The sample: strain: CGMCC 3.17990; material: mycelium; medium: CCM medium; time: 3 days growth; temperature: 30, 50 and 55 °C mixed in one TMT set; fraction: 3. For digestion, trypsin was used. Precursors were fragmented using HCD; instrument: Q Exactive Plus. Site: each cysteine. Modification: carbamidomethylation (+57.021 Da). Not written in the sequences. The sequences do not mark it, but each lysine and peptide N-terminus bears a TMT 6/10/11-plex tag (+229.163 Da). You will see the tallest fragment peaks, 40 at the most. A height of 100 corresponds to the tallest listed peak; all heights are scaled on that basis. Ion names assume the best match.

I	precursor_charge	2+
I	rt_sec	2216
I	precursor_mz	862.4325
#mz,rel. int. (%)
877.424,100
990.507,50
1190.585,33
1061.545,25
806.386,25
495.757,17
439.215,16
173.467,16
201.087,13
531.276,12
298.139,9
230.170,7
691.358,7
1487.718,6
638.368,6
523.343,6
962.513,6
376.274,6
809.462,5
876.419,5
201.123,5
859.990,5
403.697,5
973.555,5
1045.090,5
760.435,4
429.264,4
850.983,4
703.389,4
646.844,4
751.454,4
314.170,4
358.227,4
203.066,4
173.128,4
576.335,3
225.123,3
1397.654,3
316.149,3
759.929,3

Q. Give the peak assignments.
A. 358.227 -> b1, 429.264 -> b2, 576.335 -> b3, 691.358 -> b4, 806.386 -> b5, 877.424 -> b6, 990.507 -> b7, 1061.545 -> b8, 1190.585 -> b9, 201.123 -> y2-H2O, 1487.718 -> b12-H2O, 962.513 -> a7, 201.087 -> internal AE, 203.066 -> internal DS, 298.139 -> internal LDS-H2O, 314.170 -> internal IAE, 316.149 -> internal LDS, 230.170 -> tag ion

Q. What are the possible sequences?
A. {"QAFDDAIAELDSLS": "99%"}

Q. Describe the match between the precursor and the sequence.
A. The theoretical m/z is 862.4330, which gives an error of -0.6 ppm.

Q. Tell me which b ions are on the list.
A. b1, b2, b3, b4, b5, b6, b7, b8 and b9.

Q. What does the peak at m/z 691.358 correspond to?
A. Peak m/z 691.358 -> b4: the first 4 residues (QAFD), charge 1+.